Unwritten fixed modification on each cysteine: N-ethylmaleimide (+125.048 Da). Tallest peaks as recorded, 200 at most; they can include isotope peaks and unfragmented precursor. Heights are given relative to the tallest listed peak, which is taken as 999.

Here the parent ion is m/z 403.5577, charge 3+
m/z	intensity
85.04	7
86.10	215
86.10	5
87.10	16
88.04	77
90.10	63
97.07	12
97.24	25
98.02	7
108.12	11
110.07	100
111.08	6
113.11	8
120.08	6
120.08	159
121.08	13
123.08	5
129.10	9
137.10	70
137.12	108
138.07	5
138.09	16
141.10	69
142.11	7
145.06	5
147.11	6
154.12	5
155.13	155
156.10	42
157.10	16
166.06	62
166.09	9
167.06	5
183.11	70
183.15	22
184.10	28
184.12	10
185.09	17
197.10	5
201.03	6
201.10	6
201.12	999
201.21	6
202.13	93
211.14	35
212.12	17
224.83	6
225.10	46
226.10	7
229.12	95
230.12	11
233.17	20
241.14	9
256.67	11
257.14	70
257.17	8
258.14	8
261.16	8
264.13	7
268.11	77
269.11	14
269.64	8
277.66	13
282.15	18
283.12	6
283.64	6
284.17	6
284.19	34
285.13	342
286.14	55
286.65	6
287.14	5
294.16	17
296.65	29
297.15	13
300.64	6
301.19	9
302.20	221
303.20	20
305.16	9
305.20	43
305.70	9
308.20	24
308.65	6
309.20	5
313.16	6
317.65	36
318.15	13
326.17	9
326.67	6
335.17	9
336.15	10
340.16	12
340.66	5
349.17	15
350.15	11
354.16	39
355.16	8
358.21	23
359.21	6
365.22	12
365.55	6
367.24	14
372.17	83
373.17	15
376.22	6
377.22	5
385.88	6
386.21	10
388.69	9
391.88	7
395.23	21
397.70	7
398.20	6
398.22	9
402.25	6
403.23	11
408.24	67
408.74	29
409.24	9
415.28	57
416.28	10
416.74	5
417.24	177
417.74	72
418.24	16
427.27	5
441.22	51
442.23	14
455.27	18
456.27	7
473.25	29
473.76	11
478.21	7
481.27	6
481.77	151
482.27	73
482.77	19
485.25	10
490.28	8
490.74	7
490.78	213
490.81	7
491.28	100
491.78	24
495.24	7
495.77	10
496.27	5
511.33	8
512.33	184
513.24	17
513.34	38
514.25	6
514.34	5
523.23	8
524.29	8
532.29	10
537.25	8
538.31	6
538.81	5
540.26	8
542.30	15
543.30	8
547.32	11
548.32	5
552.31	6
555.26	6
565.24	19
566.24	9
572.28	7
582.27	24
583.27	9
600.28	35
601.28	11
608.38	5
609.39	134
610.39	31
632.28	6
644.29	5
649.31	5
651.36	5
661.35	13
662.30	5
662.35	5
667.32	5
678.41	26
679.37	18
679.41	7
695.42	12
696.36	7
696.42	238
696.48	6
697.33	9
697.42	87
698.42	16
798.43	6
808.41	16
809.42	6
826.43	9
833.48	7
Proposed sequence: DLFHSPPIFK[+8.0142]
Confidence in the match: confident
Chemical formula: C53[13C]6H85N11[15N]2O14 | Share of listed intensity explained: 79% | Bonds covered: 9 of 9 | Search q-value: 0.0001 | From protein: Apoptosis inhibitor 5 homolog (cass, Q9V431) | Location: 431-440 | Taxon: Drosophila melanogaster | Order not shown by the fragments: none
Labelled peaks: [(86.10, "L/I immonium"), (87.10, "L/I immonium isotope"), (88.04, "a1"), (110.07, "H immonium"), (111.08, "H immonium isotope"), (120.08, "F immonium"), (121.08, "F immonium isotope"), (137.12, "y1-H2O"), (155.13, "y1"), (157.10, "internal-SP-CO"), (183.15, "internal-PI-CO"), (185.09, "internal-SP"), (197.10, "internal-HS-CO"), (201.12, "a2"), (202.13, "a2 isotope"), (211.14, "internal-PI"), (225.10, "internal-HS"), (226.10, "internal-HS isotope"), (229.12, "b2"), (230.12, "b2 isotope"), (233.17, "internal-LF-CO"), (256.67, "y4++"), (257.14, "internal-FH-CO"), (257.17, "y4++ isotope"), (258.14, "internal-FH-CO isotope"), (261.16, "internal-LF"), (264.13, "internal-SPP-H2O"), (282.15, "internal-SPP"), (284.19, "y2-H2O"), (285.13, "internal-FH"), (286.14, "internal-FH isotope"), (287.14, "internal-FH 2nd isotope"), (300.64, "b5++"), (302.20, "y2"), (303.20, "y2 isotope"), (305.20, "y5++"), (305.70, "y5++ isotope"), (308.20, "internal-PPI"), (309.20, "internal-PPI isotope"), (340.16, "b6-H2O++"), (340.66, "b6-H2O++ isotope"), (349.17, "b6++"), (354.16, "internal-FHS-H2O"), (355.16, "internal-FHS-H2O isotope"), (358.21, "internal-PIF"), (359.21, "internal-PIF isotope"), (365.22, "y9+++"), (365.55, "y9+++ isotope"), (372.17, "internal-FHS"), (373.17, "internal-FHS isotope"), (388.69, "b7-H2O++"), (395.23, "internal-SPPI"), (397.70, "b7++"), (398.20, "b7++ isotope"), (398.22, "internal-LFH"), (408.24, "y7-H2O++"), (408.74, "y7-H2O++ isotope"), (409.24, "y7-H2O++ 2nd isotope"), (415.28, "y3"), (416.28, "y3 isotope"), (417.24, "y7++"), (417.74, "y7++ isotope"), (418.24, "y7++ 2nd isotope"), (455.27, "internal-PPIF"), (456.27, "internal-PPIF isotope"), (481.77, "y8-H2O++"), (482.27, "y8-H2O++ isotope"), (482.77, "y8-H2O++ 2nd isotope"), (485.25, "a4"), (490.78, "y8++"), (491.28, "y8++ isotope"), (491.78, "y8++ 2nd isotope"), (495.24, "b4-H2O"), (512.33, "y4"), (513.24, "b4"), (513.34, "y4 isotope"), (514.25, "b4 isotope"), (514.34, "y4 2nd isotope"), (538.31, "y9-H2O++"), (538.81, "y9-H2O++ isotope"), (547.32, "y9++"), (572.28, "a5"), (582.27, "b5-H2O"), (583.27, "b5-H2O isotope"), (600.28, "b5"), (601.28, "b5 isotope"), (609.39, "y5"), (610.39, "y5 isotope"), (678.41, "y6-H2O"), (679.41, "y6-H2O isotope"), (696.42, "y6"), (697.33, "b6"), (697.42, "y6 isotope"), (698.42, "y6 2nd isotope"), (833.48, "y7")]

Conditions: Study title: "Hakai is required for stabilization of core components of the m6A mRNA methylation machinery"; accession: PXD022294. The sample originates from Drosophila melanogaster. Sample details: strain: S2R+; material: cells; silac mix: Hakai knockdown (heavy) vs lacZ control knockdown (light), forward. Proteolytic enzyme: trypsin. MS2 spectra: HCD, acquired on Q Exactive Plus.